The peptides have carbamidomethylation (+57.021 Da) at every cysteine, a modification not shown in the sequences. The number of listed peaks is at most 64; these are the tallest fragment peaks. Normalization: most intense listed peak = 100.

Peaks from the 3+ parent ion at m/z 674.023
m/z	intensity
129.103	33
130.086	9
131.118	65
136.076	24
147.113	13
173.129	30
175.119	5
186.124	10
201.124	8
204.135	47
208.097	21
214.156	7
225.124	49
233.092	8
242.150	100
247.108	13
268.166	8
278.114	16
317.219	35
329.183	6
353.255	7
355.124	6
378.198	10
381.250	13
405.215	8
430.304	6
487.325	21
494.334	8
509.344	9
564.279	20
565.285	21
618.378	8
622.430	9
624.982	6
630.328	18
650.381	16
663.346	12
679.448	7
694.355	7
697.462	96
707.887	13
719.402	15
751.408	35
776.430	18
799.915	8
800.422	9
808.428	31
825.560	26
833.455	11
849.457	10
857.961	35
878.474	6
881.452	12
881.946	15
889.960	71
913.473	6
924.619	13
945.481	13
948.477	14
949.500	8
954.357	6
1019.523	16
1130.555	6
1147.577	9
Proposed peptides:
#1 LQYNSDNNM[Oxidation]VKPLGLLGK, firm, 99%
Modifications: oxidation on M9
Molecular formula: C88H146N24O28S
Measured neutral mass: 2019.047 Da
Assigned peaks: 242.15 b2+, 697.46 y7+, 889.96 y16++, 225.12 b2-NH3+, 204.14 y2+, 857.96 y16-CH4SO++, 317.22 y3+, 751.41 y14++, 129.10 y1-H2O+, 808.43 y15++, 825.56 y8+, 136.08 Y immonium, 487.33 y5+, 776.43 y15-CH4SO++, 278.11 int YN, 650.38 y12++, 881.95 y16-NH3++ 13C, 945.48 y17-NH3++, 707.89 y13++, 381.25 int PLGL, 924.62 y9+, 147.11 y1+, 881.45 y16-NH3++, 186.12 y2-H2O+, 800.42 y15-NH3++ 13C, 130.09 y1-NH3+, 405.22 b3+, 494.33 int PLGLL, 799.92 y15-NH3++, 618.38 y12-CH4SO++, 268.17 int PLG, 214.16 a2+, 430.30 y4+

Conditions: Sample organism: Homo sapiens. Fragment ions were generated by HCD.